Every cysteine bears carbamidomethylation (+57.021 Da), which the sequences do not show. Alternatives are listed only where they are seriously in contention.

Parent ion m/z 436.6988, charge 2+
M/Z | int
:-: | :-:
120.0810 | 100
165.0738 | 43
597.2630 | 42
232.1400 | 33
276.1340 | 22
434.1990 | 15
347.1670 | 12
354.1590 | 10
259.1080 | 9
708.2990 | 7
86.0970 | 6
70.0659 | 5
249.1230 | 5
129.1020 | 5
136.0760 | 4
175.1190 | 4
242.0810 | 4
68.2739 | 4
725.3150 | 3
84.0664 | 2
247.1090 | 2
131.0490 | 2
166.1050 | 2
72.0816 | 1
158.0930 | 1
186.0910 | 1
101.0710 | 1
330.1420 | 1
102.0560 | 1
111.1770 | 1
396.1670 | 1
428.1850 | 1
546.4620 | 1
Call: FQYSN[Deamidated]GR [0.99]
Modified residues: deamidation on N5
Chemical formula: C38H53N11O13
Mass error: +0.7 ppm
Explained intensity: 75%
Source protein: Vitellogenin-A1 (LOC108714181, A0A1L8GLM1)
Residues: 109-115
Observed mass: 871.383 Da
Annotation:
y1+ 175.1190
y2+ 232.1400
y3+ 347.1670
y4+ 434.1990
y5+ 597.2630
y6+ 725.3150
b2+ 276.1340
y1-NH3+ 158.0930
y3-NH3+ 330.1420
y6-NH3+ 708.2990
y6-H2O++ 354.1590
b2-NH3+ 259.1080
p-NH3++ 428.1850
Q immonium 101.0710
F immonium 120.0810
Y immonium 136.0760

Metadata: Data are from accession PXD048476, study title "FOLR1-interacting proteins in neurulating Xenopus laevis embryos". The sample was obtained from Xenopus laevis. Proteins were subjected to digestion with trypsin. Instrument: Q Exactive.